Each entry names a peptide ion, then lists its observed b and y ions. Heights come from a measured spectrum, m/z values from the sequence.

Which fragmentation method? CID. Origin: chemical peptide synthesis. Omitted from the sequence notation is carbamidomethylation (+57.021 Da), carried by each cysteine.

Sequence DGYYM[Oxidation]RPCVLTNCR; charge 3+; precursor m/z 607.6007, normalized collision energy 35
	mz 336.119; height 1; ann b3
	mz 510.242; height 1; ann y8 2+
	mz 550.240; height 100; ann y4
	mz 579.739; height 3; ann b9 2+
	mz 588.292; height 4; ann y9 2+
	mz 661.810; height 7; ann y10 2+
	mz 663.324; height 3; ann y5
	mz 743.342; height 17; ann y11 2+

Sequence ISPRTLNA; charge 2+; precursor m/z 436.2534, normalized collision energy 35
	mz 201.123; height 38; ann b2
	mz 204.098; height 6; ann y2
	mz 336.195; height 92; ann y6 2+
	mz 379.711; height 7; ann y7 2+
	mz 391.730; height 17; ann b7 2+
	mz 418.230; height 6; ann y4
	mz 454.277; height 2; ann b4
	mz 555.325; height 2; ann b5
	mz 574.331; height 1; ann y5
	mz 668.409; height 12; ann b6
	mz 671.383; height 100; ann y6
	mz 758.416; height 8; ann y7

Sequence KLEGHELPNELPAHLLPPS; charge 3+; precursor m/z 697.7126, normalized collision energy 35
	mz 300.155; height 17; ann y3
	mz 574.291; height 2; ann b10 2+
	mz 630.833; height 9; ann b11 2+
	mz 642.851; height 1; ann y12 2+
	mz 663.382; height 8; ann y6
	mz 679.359; height 6; ann b12 2+
	mz 807.436; height 2; ann b7
	mz 831.472; height 3; ann y8
	mz 832.444; height 1; ann y15 2+
	mz 839.949; height 2; ann b15 2+
	mz 896.491; height 100; ann b16 2+
	mz 945.018; height 8; ann b17 2+
	mz 982.018; height 3; ann y18 2+

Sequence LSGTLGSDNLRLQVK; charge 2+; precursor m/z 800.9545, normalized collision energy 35
	mz 246.181; height 8; ann y2
	mz 258.145; height 1; ann b3
	mz 359.193; height 9; ann b4
	mz 374.240; height 5; ann y3
	mz 435.780; height 2; ann y7 2+
	mz 472.277; height 8; ann b5
	mz 487.324; height 17; ann y4
	mz 493.293; height 5; ann y8 2+
	mz 529.298; height 2; ann b6
	mz 536.809; height 2; ann y9 2+
	mz 557.796; height 4; ann b11 2+
	mz 565.320; height 17; ann y10 2+
	mz 614.338; height 7; ann b12 2+
	mz 616.330; height 4; ann b7
	mz 621.862; height 23; ann y11 2+
	mz 643.425; height 31; ann y5
	mz 672.386; height 22; ann y12 2+
	mz 678.367; height 22; ann b13 2+
	mz 700.896; height 65; ann y13 2+
	mz 727.902; height 13; ann b14 2+
	mz 731.357; height 28; ann b8
	mz 744.412; height 46; ann y14 2+
	mz 756.509; height 22; ann y6
	mz 845.400; height 3; ann b9
	mz 870.552; height 85; ann y7
	mz 958.484; height 4; ann b10
	mz 985.579; height 33; ann y8
	mz 1072.611; height 34; ann y9
	mz 1114.585; height 32; ann b11
	mz 1129.632; height 100; ann y10
	mz 1227.669; height 17; ann b12
	mz 1242.716; height 26; ann y11
	mz 1343.764; height 2; ann y12
	mz 1355.728; height 31; ann b13
	mz 1400.786; height 2; ann y13
	mz 1454.796; height 26; ann b14

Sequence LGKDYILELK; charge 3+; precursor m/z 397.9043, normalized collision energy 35
	mz 251.665; height 15; ann y4 2+
	mz 260.197; height 24; ann y2
	mz 308.207; height 4; ann y5 2+
	mz 345.695; height 25; ann b6 2+
	mz 389.239; height 22; ann y3
	mz 466.758; height 9; ann b8 2+
	mz 502.324; height 100; ann y4
	mz 511.300; height 4; ann y8 2+
	mz 539.811; height 51; ann y9 2+
	mz 577.298; height 16; ann b5
	mz 615.408; height 2; ann y5
	mz 690.382; height 15; ann b6

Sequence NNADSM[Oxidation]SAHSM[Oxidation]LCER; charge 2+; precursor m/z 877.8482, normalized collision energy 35
	mz 304.162; height 11; ann y2
	mz 464.192; height 22; ann y3
	mz 510.223; height 11; ann y8 2+
	mz 577.276; height 33; ann y4
	mz 670.773; height 78; ann y11 2+
	mz 724.312; height 33; ann y5
	mz 728.287; height 44; ann y12 2+
	mz 763.805; height 78; ann y13 2+
	mz 790.792; height 11; ann b14 2+
	mz 807.294; height 22; ann b8
	mz 811.344; height 100; ann y6
	mz 820.827; height 22; ann y14 2+
	mz 944.353; height 56; ann b9
	mz 948.403; height 67; ann y7
	mz 1019.440; height 22; ann y8
	mz 1106.472; height 33; ann y9
	mz 1178.420; height 11; ann b11
	mz 1253.507; height 11; ann y10
	mz 1340.539; height 22; ann y11

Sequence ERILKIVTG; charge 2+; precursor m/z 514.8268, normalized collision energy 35
	mz 177.087; height 30; ann y2
	mz 276.155; height 16; ann y3
	mz 286.151; height 14; ann b2
	mz 320.711; height 1; ann b5 2+
	mz 377.253; height 17; ann b6 2+
	mz 389.239; height 5; ann y4
	mz 399.235; height 19; ann b3
	mz 426.787; height 88; ann b7 2+
	mz 450.305; height 100; ann y8 2+
	mz 477.311; height 21; ann b8 2+
	mz 630.419; height 5; ann y6
	mz 640.414; height 59; ann b5
	mz 743.503; height 6; ann y7
	mz 753.498; height 56; ann b6
	mz 852.567; height 62; ann b7

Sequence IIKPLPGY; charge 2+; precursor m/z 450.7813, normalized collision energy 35
	mz 182.081; height 5; ann y1
	mz 227.175; height 24; ann b2
	mz 239.103; height 1; ann y2
	mz 331.734; height 2; ann b6 2+
	mz 336.155; height 26; ann y3
	mz 355.270; height 3; ann b3
	mz 360.244; height 1; ann b7 2+
	mz 394.239; height 2; ann y7 2+
	mz 546.292; height 14; ann y5
	mz 565.407; height 18; ann b5
	mz 662.460; height 1; ann b6
	mz 674.387; height 100; ann y6
	mz 719.481; height 6; ann b7
	mz 787.471; height 8; ann y7

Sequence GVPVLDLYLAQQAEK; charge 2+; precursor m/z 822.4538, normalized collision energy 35
	mz 276.155; height 2; ann y2
	mz 347.193; height 3; ann y3
	mz 466.302; height 3; ann b5
	mz 475.251; height 10; ann y4
	mz 581.329; height 2; ann b6
	mz 603.310; height 21; ann y5
	mz 674.347; height 29; ann y6
	mz 694.413; height 13; ann b7
	mz 695.882; height 2; ann y12 2+
	mz 744.409; height 100; ann y13 2+
	mz 787.431; height 21; ann y7
	mz 793.943; height 6; ann y14 2+
	mz 857.477; height 13; ann b8
	mz 950.494; height 22; ann y8
	mz 970.561; height 23; ann b9
	mz 1041.598; height 21; ann b10
	mz 1063.578; height 6; ann y9
	mz 1169.656; height 11; ann b11
	mz 1178.605; height 11; ann y10
	mz 1291.689; height 7; ann y11
	mz 1297.715; height 7; ann b12
	mz 1368.752; height 9; ann b13
	mz 1390.758; height 3; ann y12
	mz 1487.810; height 1; ann y13
	mz 1497.795; height 11; ann b14

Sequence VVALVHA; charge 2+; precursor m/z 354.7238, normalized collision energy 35
	mz 199.144; height 38; ann b2
	mz 270.181; height 4; ann b3
	mz 305.190; height 2; ann y6 2+
	mz 310.200; height 2; ann b6 2+
	mz 326.182; height 5; ann y3
	mz 383.265; height 2; ann b4
	mz 439.266; height 5; ann y4
	mz 510.303; height 100; ann y5
	mz 609.372; height 4; ann y6

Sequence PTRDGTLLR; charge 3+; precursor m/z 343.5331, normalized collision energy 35
	mz 175.119; height 5; ann y1
	mz 178.108; height 1; ann b3 2+
	mz 199.108; height 4; ann b2
	mz 201.147; height 2; ann y3 2+
	mz 235.622; height 13; ann b4 2+
	mz 264.132; height 1; ann b5 2+
	mz 288.203; height 18; ann y2
	mz 314.656; height 7; ann b6 2+
	mz 337.695; height 34; ann y6 2+
	mz 371.198; height 2; ann b7 2+
	mz 401.287; height 15; ann y3
	mz 415.746; height 11; ann y7 2+
	mz 466.270; height 100; ann y8 2+
	mz 470.236; height 2; ann b4
	mz 502.335; height 2; ann y4
	mz 527.257; height 1; ann b5
	mz 559.356; height 6; ann y5
	mz 628.305; height 3; ann b6

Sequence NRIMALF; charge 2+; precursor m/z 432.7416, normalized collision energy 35
	mz 166.086; height 48; ann y1
	mz 271.151; height 5; ann b2
	mz 279.170; height 16; ann y2
	mz 350.207; height 24; ann y3
	mz 375.720; height 3; ann y6 2+
	mz 384.235; height 3; ann b3
	mz 481.248; height 5; ann y4
	mz 515.276; height 15; ann b4
	mz 586.313; height 25; ann b5
	mz 594.332; height 6; ann y5
	mz 699.397; height 100; ann b6

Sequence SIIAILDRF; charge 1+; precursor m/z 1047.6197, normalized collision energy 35
	mz 314.207; height 18; ann b3
	mz 322.187; height 94; ann y2
	mz 385.245; height 35; ann b4
	mz 437.214; height 6; ann y3
	mz 498.329; height 29; ann b5
	mz 663.382; height 12; ann y5
	mz 734.420; height 12; ann y6
	mz 847.504; height 12; ann y7
	mz 882.541; height 100; ann b8

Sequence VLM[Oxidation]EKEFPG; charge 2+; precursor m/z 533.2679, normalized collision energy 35
	mz 213.160; height 16; ann b2
	mz 320.160; height 51; ann y3
	mz 360.195; height 11; ann b3
	mz 427.192; height 100; ann y7 2+
	mz 449.203; height 3; ann y4
	mz 483.734; height 35; ann y8 2+
	mz 489.238; height 10; ann b4
	mz 495.752; height 1; ann b8 2+
	mz 577.298; height 16; ann y5
	mz 617.333; height 5; ann b5
	mz 706.341; height 42; ann y6
	mz 746.375; height 48; ann b6
	mz 853.376; height 66; ann y7
	mz 966.460; height 2; ann y8